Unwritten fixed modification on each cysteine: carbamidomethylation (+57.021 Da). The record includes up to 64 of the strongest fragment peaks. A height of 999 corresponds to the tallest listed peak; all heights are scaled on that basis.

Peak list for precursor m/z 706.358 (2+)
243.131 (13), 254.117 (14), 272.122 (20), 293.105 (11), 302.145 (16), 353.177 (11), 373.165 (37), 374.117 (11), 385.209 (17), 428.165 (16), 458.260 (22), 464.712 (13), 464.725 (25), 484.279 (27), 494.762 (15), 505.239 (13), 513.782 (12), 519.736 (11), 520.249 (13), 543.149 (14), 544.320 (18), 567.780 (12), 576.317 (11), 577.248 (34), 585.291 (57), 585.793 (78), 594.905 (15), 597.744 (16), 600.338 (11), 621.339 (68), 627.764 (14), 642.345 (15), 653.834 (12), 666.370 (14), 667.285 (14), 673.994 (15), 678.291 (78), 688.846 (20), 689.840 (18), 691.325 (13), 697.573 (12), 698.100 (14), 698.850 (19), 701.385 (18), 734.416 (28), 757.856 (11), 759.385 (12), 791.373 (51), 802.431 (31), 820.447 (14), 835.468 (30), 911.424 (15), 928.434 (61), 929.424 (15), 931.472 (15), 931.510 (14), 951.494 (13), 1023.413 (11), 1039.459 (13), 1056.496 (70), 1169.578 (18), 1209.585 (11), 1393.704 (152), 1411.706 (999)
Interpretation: EIIQHITDEEGK
Estimated probability: 99%
Alternative assignments: none close
Modifications: none; Monoisotopic mass: 1410.6991 Da; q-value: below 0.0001; Protein match: 2-isopropylmalate synthase (leuA, Q57BV2); Species: Brucella abortus; Neutral mass: 1410.701 Da; Residues the ladder does not order: E1-I2, D8-K12
Assignments: b2 (243.13), int. DEE (374.12), y8++ (464.73), b4 (484.28), y9-H2O++ (519.74), y5 (577.25), y10++ (585.29), y10++ 13C (585.79), b5 (621.34), y6 (678.29), b6 (734.42), y7 (791.37), b7 (835.47), y8-NH3 (911.42), y8 (928.43), y9-NH3 (1039.46), y9 (1056.50), y10 (1169.58), parent (1411.71)

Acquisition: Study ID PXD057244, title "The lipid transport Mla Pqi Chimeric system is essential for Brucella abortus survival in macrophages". organism=Brucella abortus. Recorded for this sample: material: cell lysate; extract: Strep-tag affinity pull-down of MpcA (MagStrep XT beads). The digesting enzyme was trypsin. Run on timsTOF Pro.